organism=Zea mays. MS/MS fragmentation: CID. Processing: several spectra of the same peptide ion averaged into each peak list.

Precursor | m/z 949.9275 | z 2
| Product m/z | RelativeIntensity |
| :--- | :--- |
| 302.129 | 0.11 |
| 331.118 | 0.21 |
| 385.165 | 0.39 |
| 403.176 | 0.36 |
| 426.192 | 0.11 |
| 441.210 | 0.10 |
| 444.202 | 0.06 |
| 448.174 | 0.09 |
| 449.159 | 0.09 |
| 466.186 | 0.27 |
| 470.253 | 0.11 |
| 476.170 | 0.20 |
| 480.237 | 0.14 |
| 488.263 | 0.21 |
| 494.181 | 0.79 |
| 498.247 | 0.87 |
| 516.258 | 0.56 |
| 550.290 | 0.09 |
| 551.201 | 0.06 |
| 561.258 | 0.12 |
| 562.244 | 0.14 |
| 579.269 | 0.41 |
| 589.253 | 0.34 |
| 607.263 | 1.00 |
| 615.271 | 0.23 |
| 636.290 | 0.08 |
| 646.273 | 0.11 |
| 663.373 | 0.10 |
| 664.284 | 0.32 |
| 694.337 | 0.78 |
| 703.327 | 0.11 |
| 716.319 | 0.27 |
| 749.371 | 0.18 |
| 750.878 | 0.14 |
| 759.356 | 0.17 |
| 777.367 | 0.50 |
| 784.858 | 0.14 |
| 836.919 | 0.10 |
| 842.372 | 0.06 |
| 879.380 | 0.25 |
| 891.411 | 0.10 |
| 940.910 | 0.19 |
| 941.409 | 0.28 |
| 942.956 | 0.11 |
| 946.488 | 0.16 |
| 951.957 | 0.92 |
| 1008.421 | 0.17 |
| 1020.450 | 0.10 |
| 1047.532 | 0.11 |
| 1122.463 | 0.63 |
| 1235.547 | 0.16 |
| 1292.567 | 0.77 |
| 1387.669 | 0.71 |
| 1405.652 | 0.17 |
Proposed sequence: GSADYIGINEYTSSYMK
Probability correct: 0.99
Competing matches: none found
Mods: none
Calculated mass: 1897.8404 Da
Cleavages seen: 11 of 16
Assignments: b4 (331.118); y3 (441.210); a5 (466.186); b5-H2O (476.170); b5 (494.181); a6 (579.269); b6-H2O (589.253); b6 (607.263); y5 (615.271); a7 (636.290); b7-H2O (646.273); b7 (664.284); y12²⁺ (703.327); y6 (716.319); a8 (749.371); b8-H2O (759.356); b8 (777.367); y13²⁺ (784.858); y14²⁺ (842.372); y7 (879.380); b9 (891.411); prec-H2O²⁺ (940.910); prec-NH3²⁺ (941.409); y8 (1008.421); b10 (1020.450); y9 (1122.463); y10 (1235.547); y11 (1292.567); y12 (1405.652)